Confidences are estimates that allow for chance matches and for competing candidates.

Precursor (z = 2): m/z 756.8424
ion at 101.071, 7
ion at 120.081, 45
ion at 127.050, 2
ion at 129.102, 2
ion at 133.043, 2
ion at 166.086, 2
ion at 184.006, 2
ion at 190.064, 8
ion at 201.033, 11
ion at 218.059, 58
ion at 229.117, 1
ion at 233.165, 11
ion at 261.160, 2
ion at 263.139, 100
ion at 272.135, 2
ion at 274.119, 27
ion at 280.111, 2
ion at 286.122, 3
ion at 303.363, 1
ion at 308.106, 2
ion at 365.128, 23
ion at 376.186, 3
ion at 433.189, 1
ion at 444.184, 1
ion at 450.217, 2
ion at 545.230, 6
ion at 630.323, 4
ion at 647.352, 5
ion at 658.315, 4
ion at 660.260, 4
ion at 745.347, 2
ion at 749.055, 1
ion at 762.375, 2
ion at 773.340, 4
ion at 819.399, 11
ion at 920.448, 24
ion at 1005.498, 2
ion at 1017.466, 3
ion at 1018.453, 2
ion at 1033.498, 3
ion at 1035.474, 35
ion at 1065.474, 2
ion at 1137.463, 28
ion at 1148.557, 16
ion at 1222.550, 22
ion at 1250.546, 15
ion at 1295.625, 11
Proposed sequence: GC[Carbamidomethyl]FIDTGDRDLPF
Match probability: 0.99
Competing matches: none close
Modifications: carbamidomethylation on C2
Elemental formula: C66H97N17O22S
Mass error: -0.8 ppm
Intensity explained: 84%
Bond coverage: 10 of 12
Protein match: WSC domain-containing protein (BOX15_Mlig032065g1, A0A267G580)
Fragment assignments: 120.081 (imm. F); 133.043 (imm. C(cam)); 166.086 (y1); 190.064 (a2); 218.059 (b2); 229.117 (internal-ID); 233.165 (internal-FI-CO); 261.160 (internal-FI); 263.139 (y2); 272.135 (internal-DR); 280.111 (internal-C[Carbamidomethyl]F-CO); 308.106 (internal-C[Carbamidomethyl]F); 365.128 (b3); 376.186 (internal-FID); 444.184 (internal-GDRD); 630.323 (y5-NH3); 647.352 (y5); 745.347 (y6-NH3); 762.375 (y6); 819.399 (y7); 920.448 (y8); 1017.466 (y9-H2O); 1018.453 (y9-NH3); 1035.474 (y9); 1137.463 (b10); 1148.557 (y10); 1222.550 (a11); 1250.546 (b11); 1295.625 (y11)

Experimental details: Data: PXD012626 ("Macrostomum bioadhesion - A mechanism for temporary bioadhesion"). The sample material stems from Macrostomum lignano. Enzyme used for proteolysis: chymotrypsin. Setup: Q Exactive, HCD.